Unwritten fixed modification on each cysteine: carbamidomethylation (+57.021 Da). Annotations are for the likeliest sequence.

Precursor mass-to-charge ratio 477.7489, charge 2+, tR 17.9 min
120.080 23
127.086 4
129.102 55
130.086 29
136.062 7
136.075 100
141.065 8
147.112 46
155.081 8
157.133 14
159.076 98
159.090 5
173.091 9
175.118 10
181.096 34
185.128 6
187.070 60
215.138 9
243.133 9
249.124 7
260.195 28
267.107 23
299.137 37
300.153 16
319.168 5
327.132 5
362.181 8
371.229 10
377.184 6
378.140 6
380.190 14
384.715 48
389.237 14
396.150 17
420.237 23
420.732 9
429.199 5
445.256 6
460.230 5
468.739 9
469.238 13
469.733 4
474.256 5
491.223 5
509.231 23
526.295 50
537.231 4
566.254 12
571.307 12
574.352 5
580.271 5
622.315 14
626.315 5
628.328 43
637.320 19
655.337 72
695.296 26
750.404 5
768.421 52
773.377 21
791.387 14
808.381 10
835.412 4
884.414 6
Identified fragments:
147.112 y1
260.195 y2
389.237 y3
526.295 y4
655.337 y5
768.421 y6
384.715 y6^2+
420.237 y7^2+
187.070 b2
300.153 b3
429.199 b4
566.254 b5
695.296 b6
808.381 b7
129.102 y1-H2O
130.086 y1-NH3
371.229 y3-H2O
319.168 y5-H2O^2+
750.404 y6-H2O
159.076 a2
468.739 prec-H2O^2+
157.133 internal-AL-CO
185.128 internal-AL
215.138 internal-LE-CO
243.133 internal-LE
267.107 internal-EH
362.181 internal-LEH-H2O
378.140 internal-EHE-H2O
380.190 internal-LEH
396.150 internal-EHE
509.231 internal-LEHE
Best candidate: DALEHELK
How sure: very strong
Chemical formula: C41H67N11O15
Theoretical neutral mass: 953.4818 Da
Precursor error: +1.5 ppm
Cleavages seen: 7 of 7
From protein: Spindle-defective protein 5 (spd-5, P91349)
Residues: 1018-1025
Order not fixed by the main ion series: none

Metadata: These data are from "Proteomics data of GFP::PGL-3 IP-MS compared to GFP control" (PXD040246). The material is from Caenorhabditis elegans. Recorded for this sample: material: embryos; treatment: heat stress (26 °C); extract: GFP-Trap immunoprecipitation. Cleaved with trypsin. Instrument = Orbitrap Exploris 480; fragmentation = HCD.